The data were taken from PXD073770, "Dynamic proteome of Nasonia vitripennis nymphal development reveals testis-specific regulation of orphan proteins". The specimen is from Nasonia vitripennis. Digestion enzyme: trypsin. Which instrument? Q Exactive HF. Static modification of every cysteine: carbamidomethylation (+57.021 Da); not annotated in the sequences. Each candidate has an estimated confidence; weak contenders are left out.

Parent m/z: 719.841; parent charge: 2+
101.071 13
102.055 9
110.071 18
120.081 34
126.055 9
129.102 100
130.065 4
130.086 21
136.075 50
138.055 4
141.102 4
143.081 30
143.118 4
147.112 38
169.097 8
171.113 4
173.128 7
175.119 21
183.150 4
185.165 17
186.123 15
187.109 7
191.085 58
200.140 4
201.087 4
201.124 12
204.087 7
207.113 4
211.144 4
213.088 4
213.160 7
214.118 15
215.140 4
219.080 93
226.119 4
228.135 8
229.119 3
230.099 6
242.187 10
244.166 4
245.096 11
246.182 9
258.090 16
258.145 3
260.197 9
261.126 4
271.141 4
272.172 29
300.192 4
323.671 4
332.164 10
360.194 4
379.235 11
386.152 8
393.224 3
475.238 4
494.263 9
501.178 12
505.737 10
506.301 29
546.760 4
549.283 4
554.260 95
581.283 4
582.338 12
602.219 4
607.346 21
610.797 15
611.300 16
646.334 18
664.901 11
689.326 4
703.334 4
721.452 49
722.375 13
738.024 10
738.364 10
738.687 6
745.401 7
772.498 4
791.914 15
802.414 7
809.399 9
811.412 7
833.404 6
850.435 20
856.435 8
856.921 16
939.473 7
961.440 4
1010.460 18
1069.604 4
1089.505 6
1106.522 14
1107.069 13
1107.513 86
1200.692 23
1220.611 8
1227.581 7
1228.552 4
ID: SMLPCQDTPYVK
Match confidence: 99%
Chemical formula: C62H99N15O20S2 | Monoisotopic mass: 1437.6632 Da | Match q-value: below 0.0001 | Protein match: Leukotriene A(4) hydrolase (A0A7M7G9D0) | Location: 185-196 | Organism: Nasonia vitripennis | Measured neutral mass: 1437.667 Da | Residues whose order the peaks leave open: S1-M2, P9-Y10
Peaks accounted for: 147.11 y1+, 246.18 y2+, 506.30 y4+, 607.35 y5+, 722.38 y6+, 850.44 y7+, 1010.46 y8+, 505.74 y8++, 1107.51 y9+, 554.26 y9++, 1220.61 y10+, 610.80 y10++, 219.08 b2+, 332.16 b3+, 129.10 y1-H2O+, 130.09 y1-NH3+, 833.40 y7-NH3+, 1089.51 y9-H2O+, 191.09 a2+, 183.15 internal LP-CO, 211.14 internal LP, 258.09 internal PC, 261.13 internal PY, 360.19 internal PYV, 386.15 internal PCQ, 501.18 internal PCQD, 101.07 immonium Q, 136.08 immonium Y, 611.30 y10++ M+1